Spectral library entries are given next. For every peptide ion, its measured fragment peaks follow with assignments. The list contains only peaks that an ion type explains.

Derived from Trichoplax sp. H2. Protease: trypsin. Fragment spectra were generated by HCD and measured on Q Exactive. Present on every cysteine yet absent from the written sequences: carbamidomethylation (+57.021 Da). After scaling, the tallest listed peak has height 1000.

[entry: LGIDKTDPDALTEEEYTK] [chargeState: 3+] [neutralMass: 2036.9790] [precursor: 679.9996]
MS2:
mass=102.055;height=160 "immonium E"
mass=129.102;height=881 "y1-H2O"
mass=130.086;height=124 "y1-NH3"
mass=136.075;height=473 "immonium Y"
mass=143.118;height=143 "a2"
mass=147.113;height=453 "y1"
mass=171.113;height=163 "b2"
mass=213.086;height=401 "internal DP"
mass=229.119;height=137 "internal ID"
mass=244.131;height=141 "internal DK"
mass=247.107;height=118 "internal YT-H2O"
mass=248.159;height=174 "y2"
mass=259.093;height=140 "internal EE"
mass=265.117;height=151 "internal YT"
mass=284.122;height=132 "internal PDA"
mass=360.138;height=99 "internal TEE"
mass=399.220;height=82 "b4"
mass=411.222;height=367 "y3"
mass=478.240;height=154 "b9²⁺"
mass=513.756;height=156 "b10²⁺"
mass=540.268;height=131 "y4"
mass=669.307;height=376 "y5"
mass=798.352;height=379 "y6"
mass=899.395;height=1000 "y7"
mass=953.941;height=117 "y17-H2O²⁺"
mass=955.465;height=189 "b9"
mass=1012.477;height=134 "y8"
mass=1026.521;height=627 "b10"
Assignment confidence: near certain, 99%

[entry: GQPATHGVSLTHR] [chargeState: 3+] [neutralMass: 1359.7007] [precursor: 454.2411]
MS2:
mass=110.072;height=583 "immonium H"
mass=141.102;height=131 "internal PA-CO"
mass=169.061;height=1000 "b2-NH3"
mass=169.097;height=305 "internal PA"
mass=175.119;height=496 "y1"
mass=186.087;height=747 "b2"
mass=195.088;height=102 "internal HG"
mass=239.113;height=104 "internal TH"
mass=270.143;height=96 "internal PAT"
mass=392.546;height=85 "y11³⁺"
mass=413.225;height=125 "y3"
mass=504.273;height=328 "y9²⁺"
mass=588.319;height=931 "y11²⁺"
mass=613.342;height=362 "y5"
mass=769.425;height=415 "y7"
Assignment confidence: near certain, 99%

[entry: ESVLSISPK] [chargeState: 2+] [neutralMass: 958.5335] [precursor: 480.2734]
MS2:
mass=70.066;height=283 "immonium P"
mass=72.081;height=577 "immonium V"
mass=84.045;height=102 "immonium E-H2O"
mass=84.081;height=302 "immonium K-NH3"
mass=86.097;height=1000 "immonium L/I"
mass=102.055;height=111 "a1"
mass=129.102;height=325 "y1-H2O"
mass=130.086;height=117 "y1-NH3"
mass=147.113;height=210 "y1"
mass=173.128;height=32 "internal LS-CO"
mass=185.164;height=158 "internal VL-CO"
mass=199.071;height=45 "b2-H2O"
mass=201.125;height=30 "internal LS"
mass=213.161;height=30 "internal VL"
mass=226.152;height=25 "y2-H2O"
mass=244.164;height=181 "y2"
mass=331.197;height=111 "y3"
mass=444.281;height=36 "y4"
mass=531.313;height=185 "y5"
mass=644.393;height=48 "y6"
Assignment confidence: near certain, 99%